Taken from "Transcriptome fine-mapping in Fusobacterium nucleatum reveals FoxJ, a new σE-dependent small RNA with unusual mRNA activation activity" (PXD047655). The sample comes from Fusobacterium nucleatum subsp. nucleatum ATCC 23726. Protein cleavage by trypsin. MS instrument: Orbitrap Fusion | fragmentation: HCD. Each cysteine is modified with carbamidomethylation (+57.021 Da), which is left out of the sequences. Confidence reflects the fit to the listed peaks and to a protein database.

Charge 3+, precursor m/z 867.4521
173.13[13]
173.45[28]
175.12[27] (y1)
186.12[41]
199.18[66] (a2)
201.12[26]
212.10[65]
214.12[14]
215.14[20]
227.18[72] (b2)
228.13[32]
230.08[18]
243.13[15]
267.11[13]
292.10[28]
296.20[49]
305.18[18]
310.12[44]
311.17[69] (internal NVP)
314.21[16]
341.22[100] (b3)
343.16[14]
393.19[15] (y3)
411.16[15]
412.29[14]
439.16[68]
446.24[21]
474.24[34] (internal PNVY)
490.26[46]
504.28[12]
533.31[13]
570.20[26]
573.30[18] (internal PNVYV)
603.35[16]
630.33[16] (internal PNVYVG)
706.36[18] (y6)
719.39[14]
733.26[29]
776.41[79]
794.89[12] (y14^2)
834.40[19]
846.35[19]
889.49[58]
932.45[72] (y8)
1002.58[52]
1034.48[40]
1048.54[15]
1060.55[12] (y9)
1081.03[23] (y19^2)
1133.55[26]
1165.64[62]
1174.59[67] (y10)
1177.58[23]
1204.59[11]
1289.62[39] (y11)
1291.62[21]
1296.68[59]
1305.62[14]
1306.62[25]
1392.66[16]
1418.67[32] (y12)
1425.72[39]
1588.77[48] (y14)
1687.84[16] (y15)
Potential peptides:
#1 ILNVPNVYVGIEDNKPEAIESMR	0.99
Formula: C114H186N30O37S | Bond coverage: 13 of 22 | Protein's organism: Fusobacterium nucleatum | Observed mass: 2599.334 Da | Order not fixed by the main ion series: P5-Y8, G10-I11, P16-E17, A18-E20, S21-M22
Another precursor seems to contribute: LSILEEDTDIIGQSAK [z=2] - b2 201.12, y3 305.18, b3 314.21, y5 490.26, y6 603.35, y12 1305.62